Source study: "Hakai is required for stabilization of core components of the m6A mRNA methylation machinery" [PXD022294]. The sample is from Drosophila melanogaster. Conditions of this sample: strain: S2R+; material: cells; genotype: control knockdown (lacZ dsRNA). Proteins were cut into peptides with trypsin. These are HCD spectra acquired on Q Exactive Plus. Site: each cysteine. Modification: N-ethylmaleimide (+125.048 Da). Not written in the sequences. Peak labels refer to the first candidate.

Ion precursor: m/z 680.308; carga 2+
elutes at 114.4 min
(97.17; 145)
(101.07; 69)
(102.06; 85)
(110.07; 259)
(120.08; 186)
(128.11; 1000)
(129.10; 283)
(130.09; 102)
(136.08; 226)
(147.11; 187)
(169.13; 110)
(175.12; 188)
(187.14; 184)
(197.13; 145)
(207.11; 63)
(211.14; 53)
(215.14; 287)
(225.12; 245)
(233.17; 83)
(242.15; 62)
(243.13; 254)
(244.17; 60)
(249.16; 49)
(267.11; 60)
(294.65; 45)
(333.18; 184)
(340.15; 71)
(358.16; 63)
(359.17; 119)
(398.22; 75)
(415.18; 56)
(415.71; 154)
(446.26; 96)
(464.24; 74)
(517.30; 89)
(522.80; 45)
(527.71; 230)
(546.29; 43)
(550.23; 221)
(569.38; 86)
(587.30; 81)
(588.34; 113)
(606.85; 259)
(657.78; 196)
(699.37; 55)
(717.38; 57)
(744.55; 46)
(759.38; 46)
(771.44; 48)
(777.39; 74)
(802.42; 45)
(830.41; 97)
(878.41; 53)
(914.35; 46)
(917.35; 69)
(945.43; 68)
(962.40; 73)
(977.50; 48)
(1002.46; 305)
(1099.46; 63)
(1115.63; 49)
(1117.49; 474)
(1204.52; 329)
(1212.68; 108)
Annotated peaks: y1 +K 147.11 | y3 +GE 333.18 | y4 +I 446.26 | y5 +A 517.30 | y6 +A 588.34 | y7 +E 717.38 | y8 +C 945.43 | y9 +G 1002.46 | y10 +D 1117.49 | y11 +S 1204.52 | b2 +(+42.01)-LS 243.13 | b3 +D 358.16 | b4 +G 415.18 | b8 914.35 | y1-H2O 129.10 | y1-NH3 130.09 | y7-H2O 699.37 | y10-H2O 1099.46 | b2-H2O 225.12 | b3-H2O 340.15 | a1 128.11 | a2 215.14 | int. AIG 242.15 | imm. E 102.06
Match: (+42.01)-LSDGCEAAIGEK [0.85]
Chemical formula: C56H90N14O23S | Calculated monoisotopic mass: 1358.6024 Da | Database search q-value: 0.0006 | Protein match: FACT complex subunit spt16 (dre4, Q8IRG6) | Stretches of unproven order: G10-E11